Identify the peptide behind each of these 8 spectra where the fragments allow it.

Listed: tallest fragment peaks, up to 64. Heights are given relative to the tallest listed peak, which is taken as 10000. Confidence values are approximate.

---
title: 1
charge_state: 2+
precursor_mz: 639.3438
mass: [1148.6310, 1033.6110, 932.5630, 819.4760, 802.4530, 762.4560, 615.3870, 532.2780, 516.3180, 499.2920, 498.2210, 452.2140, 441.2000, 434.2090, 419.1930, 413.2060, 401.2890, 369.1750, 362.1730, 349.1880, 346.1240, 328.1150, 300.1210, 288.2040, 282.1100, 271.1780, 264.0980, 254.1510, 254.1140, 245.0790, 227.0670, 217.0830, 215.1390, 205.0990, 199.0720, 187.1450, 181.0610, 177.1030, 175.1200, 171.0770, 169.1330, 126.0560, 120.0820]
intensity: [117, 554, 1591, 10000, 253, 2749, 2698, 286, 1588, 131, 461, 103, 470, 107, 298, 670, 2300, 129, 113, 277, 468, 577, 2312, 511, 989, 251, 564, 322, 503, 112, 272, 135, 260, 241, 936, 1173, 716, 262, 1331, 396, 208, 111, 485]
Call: ES[Formyl]TLGFVDLLR
Confidence: 0.75
Other contenders: [Formyl]-ESTLGFVDLLR 0.15
The peaks do not settle the modification site.
What each peak is (first sequence):
mz,ion
175.12,y1+
288.20,y2+
401.29,y3+
516.32,y4+
615.39,y5+
762.46,y6+
819.48,y7+
932.56,y8+
1033.61,y9+
1148.63,y10+
245.08,b2+
346.12,b3+
271.18,y2-NH3+
499.29,y4-NH3+
802.45,y7-NH3+
227.07,b2-H2O+
328.12,b3-H2O+
441.20,b4-H2O+
498.22,b5-H2O+
217.08,a2+
177.10,internal GF-CO
187.15,internal TL-CO
205.10,internal GF
215.14,internal TL
362.17,internal FVD
419.19,internal GFVD
120.08,immonium F

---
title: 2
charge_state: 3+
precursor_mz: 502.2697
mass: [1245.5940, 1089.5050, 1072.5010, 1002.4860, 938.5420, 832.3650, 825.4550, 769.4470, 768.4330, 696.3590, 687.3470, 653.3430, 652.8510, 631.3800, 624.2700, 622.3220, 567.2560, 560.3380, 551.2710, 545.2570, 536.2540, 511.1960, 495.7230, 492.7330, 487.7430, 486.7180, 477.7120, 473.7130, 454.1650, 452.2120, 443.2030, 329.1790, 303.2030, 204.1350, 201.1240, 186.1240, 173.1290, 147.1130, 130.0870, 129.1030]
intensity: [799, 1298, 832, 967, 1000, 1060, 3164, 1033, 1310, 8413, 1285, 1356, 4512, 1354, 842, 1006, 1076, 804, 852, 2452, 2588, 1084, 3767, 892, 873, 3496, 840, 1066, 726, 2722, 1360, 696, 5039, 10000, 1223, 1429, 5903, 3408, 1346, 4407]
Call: LSGGDHIH[Carbamidomethyl]AGTVVGK
Confidence: 0.70
Other contenders: none found
What each peak is:
mz,ion
147.11,y1+
204.14,y2+
303.20,y3+
560.34,y6+
631.38,y7+
825.46,y8+
938.54,y9+
652.85,y13++
696.36,y14++
201.12,b2+
567.26,b6+
1002.49,b10+
129.10,y1-H2O+
130.09,y1-NH3+
186.12,y2-H2O+
687.35,y14-H2O++
492.73,b10-H2O++
173.13,a2+

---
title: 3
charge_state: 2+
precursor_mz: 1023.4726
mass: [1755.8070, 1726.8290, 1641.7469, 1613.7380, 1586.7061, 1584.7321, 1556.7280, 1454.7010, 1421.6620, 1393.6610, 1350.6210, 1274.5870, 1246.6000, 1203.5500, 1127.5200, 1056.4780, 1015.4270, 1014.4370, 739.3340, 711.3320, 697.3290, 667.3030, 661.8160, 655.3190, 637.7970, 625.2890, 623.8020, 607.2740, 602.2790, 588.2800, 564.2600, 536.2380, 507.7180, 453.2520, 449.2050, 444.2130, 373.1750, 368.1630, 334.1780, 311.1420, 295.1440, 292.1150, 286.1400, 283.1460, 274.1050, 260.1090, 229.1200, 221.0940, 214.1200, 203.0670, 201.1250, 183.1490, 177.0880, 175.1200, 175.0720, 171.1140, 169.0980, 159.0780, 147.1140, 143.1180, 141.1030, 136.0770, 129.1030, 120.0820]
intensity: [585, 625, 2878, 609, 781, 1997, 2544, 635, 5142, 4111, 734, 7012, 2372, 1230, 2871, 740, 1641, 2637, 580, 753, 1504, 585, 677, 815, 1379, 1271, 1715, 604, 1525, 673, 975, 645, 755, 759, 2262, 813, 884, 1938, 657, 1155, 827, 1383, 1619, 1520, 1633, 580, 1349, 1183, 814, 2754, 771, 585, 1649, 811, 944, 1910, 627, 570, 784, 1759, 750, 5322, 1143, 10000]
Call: APTNDRFD[Dehydrated]DLFFYGIDSA
Confidence: 0.45
Other contenders: APTNDRFDD[Dehydrated]LFFYGIDSA 0.40
The peaks do not settle the modification site.
What each peak is (first sequence):
mz,ion
177.09,y2+
292.12,y3+
625.29,y6+
169.10,b2+
655.32,b6+
1014.44,b9+
507.72,b9++
1127.52,b10+
564.26,b10++
1274.59,b11+
637.80,b11++
1421.66,b12+
711.33,b12++
1584.73,b13+
1641.75,b14+
159.08,y2-H2O+
274.11,y3-H2O+
444.21,y5-H2O+
607.27,y6-H2O+
141.10,a2+
1246.60,a11+
1393.66,a12+
1556.73,a13+
1613.74,a14+
143.12,internal GI-CO
171.11,internal GI
175.07,internal DS-CO
201.13,internal DL-CO
203.07,internal DS
221.09,internal YG
229.12,internal DL
283.15,internal FY-CO
286.14,internal GID
295.14,internal FF
311.14,internal FY
334.18,internal YGI
368.16,internal FYG
373.18,internal GIDS
449.21,internal YGID
120.08,immonium F
136.08,immonium Y

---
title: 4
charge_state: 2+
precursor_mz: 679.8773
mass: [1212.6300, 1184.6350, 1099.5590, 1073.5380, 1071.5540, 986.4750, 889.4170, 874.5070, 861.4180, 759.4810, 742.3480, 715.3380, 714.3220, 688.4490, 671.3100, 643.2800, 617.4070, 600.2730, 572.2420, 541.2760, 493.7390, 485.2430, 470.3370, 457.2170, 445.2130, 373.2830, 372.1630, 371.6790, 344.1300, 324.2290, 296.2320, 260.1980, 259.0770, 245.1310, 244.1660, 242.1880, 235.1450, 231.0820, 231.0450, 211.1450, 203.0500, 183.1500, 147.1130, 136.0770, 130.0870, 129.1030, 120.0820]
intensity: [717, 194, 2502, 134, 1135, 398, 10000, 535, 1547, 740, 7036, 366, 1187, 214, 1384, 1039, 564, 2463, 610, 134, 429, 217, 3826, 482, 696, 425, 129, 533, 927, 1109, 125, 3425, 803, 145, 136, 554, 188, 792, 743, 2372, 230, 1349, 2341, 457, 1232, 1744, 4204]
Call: M[Oxidation]E[Dehydrated]LIDAAFPLLK
Confidence: 0.90
Other contenders: none found
What each peak is:
mz,ion
147.11,y1+
260.20,y2+
373.28,y3+
470.34,y4+
617.41,y5+
688.45,y6+
759.48,y7+
874.51,y8+
259.08,b2+
372.16,b3+
485.24,b4+
600.27,b5+
671.31,b6+
742.35,b7+
889.42,b8+
986.48,b9+
1099.56,b10+
1212.63,b11+
129.10,y1-H2O+
130.09,y1-NH3+
242.19,y2-H2O+
231.08,a2+
861.42,a8+
1071.55,a10+
183.15,internal PL-CO
211.15,internal PL
245.13,internal FP
324.23,internal PLL
120.08,immonium F

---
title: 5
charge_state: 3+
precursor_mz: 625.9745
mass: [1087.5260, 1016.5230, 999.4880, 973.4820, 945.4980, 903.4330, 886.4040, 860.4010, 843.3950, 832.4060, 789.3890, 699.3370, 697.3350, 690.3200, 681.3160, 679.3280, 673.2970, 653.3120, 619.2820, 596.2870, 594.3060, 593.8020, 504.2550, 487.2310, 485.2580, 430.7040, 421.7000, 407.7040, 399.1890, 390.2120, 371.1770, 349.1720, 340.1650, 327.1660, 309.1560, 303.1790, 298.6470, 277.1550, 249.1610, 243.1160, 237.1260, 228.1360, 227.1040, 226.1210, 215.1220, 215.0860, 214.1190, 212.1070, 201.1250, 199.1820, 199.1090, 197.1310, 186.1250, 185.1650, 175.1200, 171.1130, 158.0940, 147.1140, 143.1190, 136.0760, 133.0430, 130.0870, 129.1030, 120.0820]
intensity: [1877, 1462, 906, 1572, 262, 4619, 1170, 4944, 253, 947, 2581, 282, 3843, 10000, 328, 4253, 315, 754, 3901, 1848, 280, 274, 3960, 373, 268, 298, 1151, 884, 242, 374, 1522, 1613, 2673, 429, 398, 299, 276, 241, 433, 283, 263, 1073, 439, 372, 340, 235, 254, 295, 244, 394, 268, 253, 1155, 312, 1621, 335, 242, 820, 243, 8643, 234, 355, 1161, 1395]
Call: no confident match

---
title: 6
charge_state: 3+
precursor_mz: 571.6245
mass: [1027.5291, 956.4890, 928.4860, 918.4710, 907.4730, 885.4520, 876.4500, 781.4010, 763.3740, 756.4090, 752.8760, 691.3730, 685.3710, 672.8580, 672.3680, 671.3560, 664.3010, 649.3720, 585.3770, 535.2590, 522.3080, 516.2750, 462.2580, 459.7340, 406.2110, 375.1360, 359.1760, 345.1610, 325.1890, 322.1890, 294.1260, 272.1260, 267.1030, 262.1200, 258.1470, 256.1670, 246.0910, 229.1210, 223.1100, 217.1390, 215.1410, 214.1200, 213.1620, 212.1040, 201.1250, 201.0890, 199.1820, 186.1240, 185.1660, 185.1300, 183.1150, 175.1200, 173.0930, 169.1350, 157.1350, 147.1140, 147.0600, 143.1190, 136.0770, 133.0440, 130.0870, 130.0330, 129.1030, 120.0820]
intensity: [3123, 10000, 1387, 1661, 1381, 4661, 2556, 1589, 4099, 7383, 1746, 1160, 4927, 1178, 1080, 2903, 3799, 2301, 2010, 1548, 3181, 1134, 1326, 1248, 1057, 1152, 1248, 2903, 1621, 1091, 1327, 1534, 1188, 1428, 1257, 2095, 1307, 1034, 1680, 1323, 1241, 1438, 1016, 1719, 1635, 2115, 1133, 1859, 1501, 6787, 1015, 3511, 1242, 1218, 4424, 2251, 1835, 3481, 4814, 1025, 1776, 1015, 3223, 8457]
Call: FNVEYIAGGATQN[Deamidated]SIK
Confidence: 0.65
Other contenders: none found
What each peak is:
mz,ion
147.11,y1+
462.26,y4+
691.37,y6+
876.45,y9+
262.12,b2+
129.10,y1-H2O+
130.09,y1-NH3+
120.08,immonium F
136.08,immonium Y

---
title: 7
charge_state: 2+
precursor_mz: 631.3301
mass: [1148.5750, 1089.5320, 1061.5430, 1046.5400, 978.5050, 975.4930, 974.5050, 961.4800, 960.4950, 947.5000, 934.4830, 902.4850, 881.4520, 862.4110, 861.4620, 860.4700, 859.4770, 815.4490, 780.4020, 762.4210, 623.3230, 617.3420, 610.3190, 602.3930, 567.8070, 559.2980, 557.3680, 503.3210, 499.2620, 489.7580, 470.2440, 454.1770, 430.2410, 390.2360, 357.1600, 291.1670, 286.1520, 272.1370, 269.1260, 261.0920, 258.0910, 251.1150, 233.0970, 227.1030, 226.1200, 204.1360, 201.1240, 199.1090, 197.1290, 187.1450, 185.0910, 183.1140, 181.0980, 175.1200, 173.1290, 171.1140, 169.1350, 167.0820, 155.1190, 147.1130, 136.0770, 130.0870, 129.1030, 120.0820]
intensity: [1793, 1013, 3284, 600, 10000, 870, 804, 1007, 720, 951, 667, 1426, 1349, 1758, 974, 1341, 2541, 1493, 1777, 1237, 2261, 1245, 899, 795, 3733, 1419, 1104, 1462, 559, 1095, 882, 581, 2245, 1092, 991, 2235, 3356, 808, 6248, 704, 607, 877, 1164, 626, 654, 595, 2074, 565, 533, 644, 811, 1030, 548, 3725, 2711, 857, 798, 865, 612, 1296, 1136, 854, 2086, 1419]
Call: LSSS[Formyl]PC[Carbamidomethyl]VLVSGK
Confidence: 0.85
Other contenders: LSS[Formyl]SPC[Carbamidomethyl]VLVSGK 0.05
The peaks do not settle the modification site.
What each peak is (first sequence):
mz,ion
147.11,y1+
204.14,y2+
291.17,y3+
390.24,y4+
503.32,y5+
602.39,y6+
762.42,y7+
859.48,y8+
430.24,y8++
974.51,y9+
1061.54,y10+
1148.58,y11+
201.12,b2+
129.10,y1-H2O+
130.09,y1-NH3+
183.11,b2-H2O+
173.13,a2+
357.16,internal PC[Carbamidomethyl]V
470.24,internal PC[Carbamidomethyl]VL

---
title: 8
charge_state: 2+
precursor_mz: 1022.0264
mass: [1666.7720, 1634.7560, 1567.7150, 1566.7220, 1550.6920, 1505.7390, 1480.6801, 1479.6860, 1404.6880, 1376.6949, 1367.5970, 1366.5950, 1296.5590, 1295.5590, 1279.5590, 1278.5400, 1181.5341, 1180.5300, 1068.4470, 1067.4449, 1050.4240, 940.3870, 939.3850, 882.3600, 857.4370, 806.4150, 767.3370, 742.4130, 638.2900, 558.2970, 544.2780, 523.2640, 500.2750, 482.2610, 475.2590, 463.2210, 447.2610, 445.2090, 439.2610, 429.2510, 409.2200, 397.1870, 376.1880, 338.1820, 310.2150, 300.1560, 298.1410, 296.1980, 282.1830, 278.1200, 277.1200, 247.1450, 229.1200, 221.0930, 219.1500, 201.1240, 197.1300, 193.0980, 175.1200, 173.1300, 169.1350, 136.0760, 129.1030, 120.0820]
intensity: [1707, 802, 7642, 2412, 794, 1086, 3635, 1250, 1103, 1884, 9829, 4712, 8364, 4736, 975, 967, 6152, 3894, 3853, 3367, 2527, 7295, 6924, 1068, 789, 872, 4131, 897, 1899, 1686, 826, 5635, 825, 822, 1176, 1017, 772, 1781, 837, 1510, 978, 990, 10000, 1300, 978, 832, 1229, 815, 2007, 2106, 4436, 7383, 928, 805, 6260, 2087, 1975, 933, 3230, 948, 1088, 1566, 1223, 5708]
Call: VPVLET[Formyl]PEGSVFESNAIAR
Confidence: 0.15
Other contenders: VPVLETPEGS[Formyl]VFESNAIAR 0.10; VPVLETPEGSVFES[Formyl]NAIAR 0.10
The peaks do not settle the modification site.
What each peak is (first sequence):
mz,ion
175.12,y1+
1376.69,y13+
1505.74,y14+
1634.76,y15+
197.13,b2+
296.20,b3+
169.14,a2+
120.08,immonium F

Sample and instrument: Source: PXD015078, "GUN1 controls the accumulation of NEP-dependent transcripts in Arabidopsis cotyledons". In terms of species, the sample is from Arabidopsis thaliana. The enzyme used for digestion was trypsin. Acquired on Q Exactive.